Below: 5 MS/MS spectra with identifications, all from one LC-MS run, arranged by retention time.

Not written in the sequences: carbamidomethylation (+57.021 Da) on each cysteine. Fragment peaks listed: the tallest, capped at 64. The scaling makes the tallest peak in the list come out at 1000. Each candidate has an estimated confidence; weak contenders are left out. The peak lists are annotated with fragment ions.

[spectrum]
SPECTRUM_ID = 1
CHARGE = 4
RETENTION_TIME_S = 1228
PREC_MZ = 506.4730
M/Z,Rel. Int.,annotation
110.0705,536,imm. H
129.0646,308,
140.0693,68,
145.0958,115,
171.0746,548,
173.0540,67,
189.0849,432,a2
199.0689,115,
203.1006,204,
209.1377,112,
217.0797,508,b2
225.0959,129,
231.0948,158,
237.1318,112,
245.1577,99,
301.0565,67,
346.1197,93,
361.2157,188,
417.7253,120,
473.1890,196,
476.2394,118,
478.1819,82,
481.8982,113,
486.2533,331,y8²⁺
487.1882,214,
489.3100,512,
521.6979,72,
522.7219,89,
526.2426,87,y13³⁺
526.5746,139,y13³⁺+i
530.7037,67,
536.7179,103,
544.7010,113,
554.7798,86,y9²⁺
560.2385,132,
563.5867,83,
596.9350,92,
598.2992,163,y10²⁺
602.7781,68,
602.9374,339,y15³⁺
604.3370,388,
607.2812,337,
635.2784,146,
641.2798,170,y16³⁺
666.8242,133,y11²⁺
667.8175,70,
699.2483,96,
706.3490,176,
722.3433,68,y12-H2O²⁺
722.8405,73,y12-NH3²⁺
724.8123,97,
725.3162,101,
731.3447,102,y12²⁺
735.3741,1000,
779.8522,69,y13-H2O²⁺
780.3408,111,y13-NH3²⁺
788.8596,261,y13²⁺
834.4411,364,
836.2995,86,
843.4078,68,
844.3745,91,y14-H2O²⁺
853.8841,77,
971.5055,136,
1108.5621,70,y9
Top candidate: TDTEDEHSHHVMDSVRQ (90%)
Monoisotopic mass: 2021.8497 Da
Bond coverage: 8 of 16
Protein: Tetratricopeptide repeat protein 5 (TTC5, Q8N0Z6)
Residues whose order the peaks leave open: T3-E4, H10-Q17

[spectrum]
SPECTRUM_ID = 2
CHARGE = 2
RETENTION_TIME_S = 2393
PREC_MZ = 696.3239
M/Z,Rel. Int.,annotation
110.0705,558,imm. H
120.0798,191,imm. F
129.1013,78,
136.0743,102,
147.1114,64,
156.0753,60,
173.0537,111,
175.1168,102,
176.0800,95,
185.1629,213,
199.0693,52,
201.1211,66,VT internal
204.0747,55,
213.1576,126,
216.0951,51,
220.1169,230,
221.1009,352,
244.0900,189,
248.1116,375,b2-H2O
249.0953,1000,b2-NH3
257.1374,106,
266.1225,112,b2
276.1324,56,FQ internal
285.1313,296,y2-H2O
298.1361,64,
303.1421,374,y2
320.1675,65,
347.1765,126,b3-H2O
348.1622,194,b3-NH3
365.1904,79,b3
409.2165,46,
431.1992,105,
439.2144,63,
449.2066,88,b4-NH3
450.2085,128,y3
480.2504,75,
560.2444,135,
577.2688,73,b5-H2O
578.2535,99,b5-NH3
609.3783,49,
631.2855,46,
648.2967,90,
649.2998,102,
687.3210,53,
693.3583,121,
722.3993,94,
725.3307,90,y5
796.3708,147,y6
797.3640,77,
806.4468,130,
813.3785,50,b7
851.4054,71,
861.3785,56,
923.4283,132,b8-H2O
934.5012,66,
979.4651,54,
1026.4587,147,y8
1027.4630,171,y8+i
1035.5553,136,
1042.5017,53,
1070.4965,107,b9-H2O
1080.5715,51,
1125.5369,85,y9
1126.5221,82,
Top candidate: QHVTEAFQFHF via the M+1 peak (90%)
Monoisotopic mass: 1389.6466 Da
Bond coverage: 7 of 10
Protein: D-3-phosphoglycerate dehydrogenase (PHGDH, O43175)
Residues whose order the peaks leave open: Q1-H2, T4-E5, H10-F11

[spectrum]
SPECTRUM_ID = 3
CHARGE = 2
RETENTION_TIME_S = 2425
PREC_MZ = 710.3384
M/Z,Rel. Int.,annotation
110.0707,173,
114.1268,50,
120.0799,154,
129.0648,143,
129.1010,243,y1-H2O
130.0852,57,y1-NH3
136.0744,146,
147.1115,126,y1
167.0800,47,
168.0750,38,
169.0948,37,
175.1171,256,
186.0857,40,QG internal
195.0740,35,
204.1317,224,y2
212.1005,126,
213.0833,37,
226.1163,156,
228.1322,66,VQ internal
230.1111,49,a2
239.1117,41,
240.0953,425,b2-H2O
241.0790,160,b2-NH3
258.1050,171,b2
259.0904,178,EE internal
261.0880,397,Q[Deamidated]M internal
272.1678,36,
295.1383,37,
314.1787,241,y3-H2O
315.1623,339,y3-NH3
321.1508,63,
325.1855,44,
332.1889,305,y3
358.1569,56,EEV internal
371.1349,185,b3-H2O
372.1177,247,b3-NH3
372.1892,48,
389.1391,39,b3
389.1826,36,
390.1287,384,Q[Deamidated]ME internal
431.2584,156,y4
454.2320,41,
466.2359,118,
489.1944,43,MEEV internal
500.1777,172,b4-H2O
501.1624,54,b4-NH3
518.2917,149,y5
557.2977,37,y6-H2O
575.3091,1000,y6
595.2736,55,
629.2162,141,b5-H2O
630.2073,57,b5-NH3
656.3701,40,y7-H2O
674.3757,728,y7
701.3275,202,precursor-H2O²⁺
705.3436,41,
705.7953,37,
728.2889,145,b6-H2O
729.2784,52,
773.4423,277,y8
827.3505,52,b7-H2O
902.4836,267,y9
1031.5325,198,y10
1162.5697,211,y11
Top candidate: QQ[Deamidated]MEEVVGSVQGK (90%); Q[Deamidated]QMEEVVGSVQGK (5%)
Too few site-determining ions to place the modification firmly.
Monoisotopic mass: 1418.6711 Da
Bond coverage: 11 of 12
Protein: Tetratricopeptide repeat protein 5 (TTC5, Q8N0Z6)
Residues whose order the peaks leave open: Q1-Q2

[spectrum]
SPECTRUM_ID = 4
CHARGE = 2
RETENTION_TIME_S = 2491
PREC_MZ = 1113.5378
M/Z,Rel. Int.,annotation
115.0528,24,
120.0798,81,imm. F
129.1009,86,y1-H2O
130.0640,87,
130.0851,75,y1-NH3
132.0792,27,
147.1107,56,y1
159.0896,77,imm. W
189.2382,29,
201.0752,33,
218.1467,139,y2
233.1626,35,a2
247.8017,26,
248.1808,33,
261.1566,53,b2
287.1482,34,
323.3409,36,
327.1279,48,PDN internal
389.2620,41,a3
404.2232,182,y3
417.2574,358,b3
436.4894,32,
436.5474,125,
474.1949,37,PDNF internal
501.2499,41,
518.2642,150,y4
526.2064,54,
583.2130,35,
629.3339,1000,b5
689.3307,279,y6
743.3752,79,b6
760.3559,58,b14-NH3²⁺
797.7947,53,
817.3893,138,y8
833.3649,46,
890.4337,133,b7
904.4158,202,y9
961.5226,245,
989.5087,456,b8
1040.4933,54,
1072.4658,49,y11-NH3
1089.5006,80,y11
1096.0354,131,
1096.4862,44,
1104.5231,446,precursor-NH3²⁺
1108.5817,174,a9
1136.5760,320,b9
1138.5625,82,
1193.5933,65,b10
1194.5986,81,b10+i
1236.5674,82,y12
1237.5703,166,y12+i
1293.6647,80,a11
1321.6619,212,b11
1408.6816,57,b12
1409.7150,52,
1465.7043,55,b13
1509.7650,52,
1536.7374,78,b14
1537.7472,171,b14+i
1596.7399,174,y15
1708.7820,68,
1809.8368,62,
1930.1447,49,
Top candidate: IFRPDNFVFGQSGAGNNWAK via the M+1 peak (90%)
Monoisotopic mass: 2224.0814 Da
Bond coverage: 16 of 19
Residues whose order the peaks leave open: I1-F2, P4-D5, G15-N16

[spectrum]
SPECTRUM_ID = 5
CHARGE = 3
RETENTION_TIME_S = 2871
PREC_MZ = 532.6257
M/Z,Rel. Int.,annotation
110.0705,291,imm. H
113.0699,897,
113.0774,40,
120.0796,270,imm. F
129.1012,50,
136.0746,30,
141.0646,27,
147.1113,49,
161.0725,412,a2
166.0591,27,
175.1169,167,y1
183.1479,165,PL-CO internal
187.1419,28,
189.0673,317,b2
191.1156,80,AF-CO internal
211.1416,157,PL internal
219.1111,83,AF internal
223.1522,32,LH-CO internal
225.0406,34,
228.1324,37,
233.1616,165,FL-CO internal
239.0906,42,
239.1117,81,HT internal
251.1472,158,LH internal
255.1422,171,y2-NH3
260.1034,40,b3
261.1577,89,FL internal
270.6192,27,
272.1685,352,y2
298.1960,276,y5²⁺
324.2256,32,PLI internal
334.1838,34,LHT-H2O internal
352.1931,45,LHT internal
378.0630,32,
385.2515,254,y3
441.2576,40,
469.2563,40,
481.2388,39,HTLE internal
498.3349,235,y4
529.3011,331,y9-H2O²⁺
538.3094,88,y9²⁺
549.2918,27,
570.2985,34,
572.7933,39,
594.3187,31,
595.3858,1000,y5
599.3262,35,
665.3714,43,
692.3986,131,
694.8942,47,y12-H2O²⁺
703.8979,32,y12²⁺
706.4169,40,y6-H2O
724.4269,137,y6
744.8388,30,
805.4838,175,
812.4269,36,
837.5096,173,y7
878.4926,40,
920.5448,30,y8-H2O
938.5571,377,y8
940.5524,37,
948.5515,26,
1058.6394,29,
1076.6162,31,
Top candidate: GMAFLHTLEPLIPR via the M+1 peak (85%); anything else (15%)
Monoisotopic mass: 1593.8701 Da
Bond coverage: 11 of 13
Residues whose order the peaks leave open: G1-M2, F4-L5

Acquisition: The sample was taken from Homo sapiens. Ion dissociation was performed by HCD.